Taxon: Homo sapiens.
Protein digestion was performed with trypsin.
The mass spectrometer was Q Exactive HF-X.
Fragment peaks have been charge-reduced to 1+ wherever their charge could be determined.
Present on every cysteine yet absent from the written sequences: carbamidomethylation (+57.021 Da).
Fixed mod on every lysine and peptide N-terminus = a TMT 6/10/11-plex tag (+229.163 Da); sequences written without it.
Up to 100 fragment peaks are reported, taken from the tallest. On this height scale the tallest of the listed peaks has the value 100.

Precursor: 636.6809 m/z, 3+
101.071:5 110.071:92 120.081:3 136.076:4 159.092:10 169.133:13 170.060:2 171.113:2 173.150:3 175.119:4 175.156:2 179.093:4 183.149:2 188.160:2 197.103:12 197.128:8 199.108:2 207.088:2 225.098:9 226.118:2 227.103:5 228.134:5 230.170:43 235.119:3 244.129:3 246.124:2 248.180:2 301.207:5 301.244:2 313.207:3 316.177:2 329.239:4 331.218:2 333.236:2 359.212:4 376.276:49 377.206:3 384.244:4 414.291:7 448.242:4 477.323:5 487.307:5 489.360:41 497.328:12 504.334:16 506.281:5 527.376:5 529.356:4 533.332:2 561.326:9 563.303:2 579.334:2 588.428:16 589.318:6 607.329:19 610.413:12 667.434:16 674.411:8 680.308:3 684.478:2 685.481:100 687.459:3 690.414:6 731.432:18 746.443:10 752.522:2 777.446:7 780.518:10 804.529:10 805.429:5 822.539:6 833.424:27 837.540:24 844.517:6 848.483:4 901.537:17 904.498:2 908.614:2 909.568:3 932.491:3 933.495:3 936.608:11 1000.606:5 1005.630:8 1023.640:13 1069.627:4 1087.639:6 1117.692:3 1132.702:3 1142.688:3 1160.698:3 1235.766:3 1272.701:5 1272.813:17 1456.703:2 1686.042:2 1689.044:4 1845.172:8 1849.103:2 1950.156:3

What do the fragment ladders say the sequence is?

For precursor m/z 636.6809 and charge 3+: neutral mass 1907.021 Da.

Reading from the C-terminal end, the y series starts at water plus a proton (19.018):
y1 376.276: +357.258 = K(+229.16)
y2 504.334: +128.058 = Q
y3 690.414: +186.080 = W
y4 777.446: +87.032 = S
y5 848.483: +71.037 = A
Beyond the last y ion, up to the whole peptide (MH+): 1059.55 = an unresolved gap

The b series goes from the N-terminus, and its starting value is a proton (1.007):
b1 359.212: +358.205 = E with the terminal +229.16
b2 506.281: +147.069 = F
b3 607.329: +101.048 = T
b5 833.424: +226.095 = a gap that could be E + P
b6 932.491: +99.067 = V

Across the two ladders, b 932.491 to the complement of y 848.483: 128.06 = Q

Partial sequence: EFT[gap 226.095]VQASWQK.

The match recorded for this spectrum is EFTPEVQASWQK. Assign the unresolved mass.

PE accounts for the 226.095 gap (calc. 226.095).
Peptide mass: 1907.019 Da (calculated).

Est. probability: 99%
Interpreted peaks: y1 (376.276); intact tag (230.170); b5 (833.424); b3 (607.329); y2 (504.334); Imm-W (159.092); y4 (777.446); y3 (690.414); b3-H2O (589.318); b2 (506.281); y2-NH3 (487.307); Imm-Q (101.071); a5 (805.429); b1 (359.212); y5 (848.483); b6 isotope (933.495); Imm-F (120.081); b6 (932.491); a1 (331.218); a6 (904.498); a3 (579.334)